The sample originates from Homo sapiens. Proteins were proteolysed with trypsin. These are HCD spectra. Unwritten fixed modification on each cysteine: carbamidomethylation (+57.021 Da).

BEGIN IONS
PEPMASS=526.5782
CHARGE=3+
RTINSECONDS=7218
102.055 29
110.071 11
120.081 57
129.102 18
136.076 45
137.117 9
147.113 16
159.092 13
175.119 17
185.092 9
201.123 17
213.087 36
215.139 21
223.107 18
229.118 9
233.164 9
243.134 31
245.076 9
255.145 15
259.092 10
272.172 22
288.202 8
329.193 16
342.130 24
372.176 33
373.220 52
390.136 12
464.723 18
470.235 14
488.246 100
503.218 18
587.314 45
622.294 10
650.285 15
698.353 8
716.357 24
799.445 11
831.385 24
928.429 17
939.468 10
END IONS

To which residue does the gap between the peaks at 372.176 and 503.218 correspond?
The gap is 131.042, which matches methionine (M), residue mass 131.040.

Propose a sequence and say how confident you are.
LEEMFPDEVDTPR
P(correct): 99%

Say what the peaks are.
102.055  immonium E
120.081  immonium F
175.119  y1
185.092  int PD-28
201.123  int EV-28
213.087  int PD
215.139  a2
229.118  int EV
243.134  b2
245.076  int DE
255.145  y2-17
259.092  int EE
272.172  y2
342.130  int PDE
372.176  b3
373.220  y3
464.723  y8^2
470.235  y4-18
488.246  y4
503.218  b4
587.314  y5
622.294  a5
650.285  b5
698.353  y6-18
716.357  y6
831.385  y7
928.429  y8